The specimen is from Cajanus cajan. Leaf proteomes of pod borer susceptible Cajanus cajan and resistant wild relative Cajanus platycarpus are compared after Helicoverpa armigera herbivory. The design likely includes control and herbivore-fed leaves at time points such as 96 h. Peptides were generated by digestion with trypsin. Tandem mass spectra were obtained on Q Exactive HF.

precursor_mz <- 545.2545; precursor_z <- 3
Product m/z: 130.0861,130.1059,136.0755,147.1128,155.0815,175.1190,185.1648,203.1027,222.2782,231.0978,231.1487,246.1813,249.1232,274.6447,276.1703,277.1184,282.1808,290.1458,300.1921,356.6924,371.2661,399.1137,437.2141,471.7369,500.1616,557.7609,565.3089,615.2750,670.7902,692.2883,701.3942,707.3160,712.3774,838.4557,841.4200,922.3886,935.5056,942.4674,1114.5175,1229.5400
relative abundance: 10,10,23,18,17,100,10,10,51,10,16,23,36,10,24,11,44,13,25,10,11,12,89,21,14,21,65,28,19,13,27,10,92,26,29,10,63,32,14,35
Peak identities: 175.1190 = y1+; 203.1027 = int TE-CO; 231.0978 = int TE; 249.1232 = int FE-CO; 274.6447 = y4-NH3++; 276.1703 = b2+; 277.1184 = int FE; 290.1458 = y2+; 356.6924 = y5++; 437.2141 = y3+; 471.7369 = y7++; 557.7609 = y9++; 565.3089 = y4+; 615.2750 = y10++; 670.7902 = y11-H2O++; 692.2883 = b6+; 712.3774 = y5+; 841.4200 = y6+; 942.4674 = y7+; 1114.5175 = y9+; 1229.5400 = y10+
What it could be:
#1 KFEN(+0.98)GDTEFKFDR	0.99
PTMs: deamidation on N4
Calculated mass: 1632.7420 Da
Precursor mass error: -0.2 ppm
Organism: Cajanus cajan
Observed mass: 1632.742 Da